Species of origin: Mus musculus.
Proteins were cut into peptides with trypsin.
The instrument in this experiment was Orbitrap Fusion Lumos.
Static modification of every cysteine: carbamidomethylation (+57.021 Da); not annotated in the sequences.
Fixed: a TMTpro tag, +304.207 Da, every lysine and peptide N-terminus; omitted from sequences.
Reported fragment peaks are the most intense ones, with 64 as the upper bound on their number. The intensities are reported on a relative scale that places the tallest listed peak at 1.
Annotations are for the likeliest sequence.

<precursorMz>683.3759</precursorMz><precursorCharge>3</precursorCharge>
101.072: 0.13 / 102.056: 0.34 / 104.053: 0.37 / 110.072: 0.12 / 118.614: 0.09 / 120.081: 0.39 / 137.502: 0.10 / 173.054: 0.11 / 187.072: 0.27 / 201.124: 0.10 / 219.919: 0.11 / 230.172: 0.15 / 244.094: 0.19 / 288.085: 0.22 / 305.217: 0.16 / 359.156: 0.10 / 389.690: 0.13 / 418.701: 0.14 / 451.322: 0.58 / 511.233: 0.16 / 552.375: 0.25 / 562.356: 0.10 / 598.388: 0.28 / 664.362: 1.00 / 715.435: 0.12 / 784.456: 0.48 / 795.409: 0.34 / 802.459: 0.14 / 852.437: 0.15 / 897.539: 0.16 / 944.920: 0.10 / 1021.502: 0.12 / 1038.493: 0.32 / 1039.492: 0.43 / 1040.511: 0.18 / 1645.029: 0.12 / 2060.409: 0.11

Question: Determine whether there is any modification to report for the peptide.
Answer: No modifications to list.

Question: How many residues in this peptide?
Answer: 14 residues long.

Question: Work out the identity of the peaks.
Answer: 451.322 (y1); 598.388 (y2); 784.456 (y4); 897.539 (y5); 664.362 (b4); 795.409 (b5); 852.437 (b6); 1038.493 (b8); 187.072 (internal GE); 244.094 (internal GEG); 102.056 (Imm-E); 104.053 (Imm-M); 120.081 (Imm-F); 305.217 (whole tag)

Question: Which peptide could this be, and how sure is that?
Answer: SGTNMGEGLLGEFK [very high, 99%]

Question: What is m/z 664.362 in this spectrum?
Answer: m/z 664.362 corresponds to b4, i.e. the first 4 residues (SGTN), charge 1+.

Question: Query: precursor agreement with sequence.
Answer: Theory gives m/z 683.3708; the error is then +7.5 ppm.

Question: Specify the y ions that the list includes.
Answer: y1, y2, y4 and y5.

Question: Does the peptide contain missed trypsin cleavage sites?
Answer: No site was missed.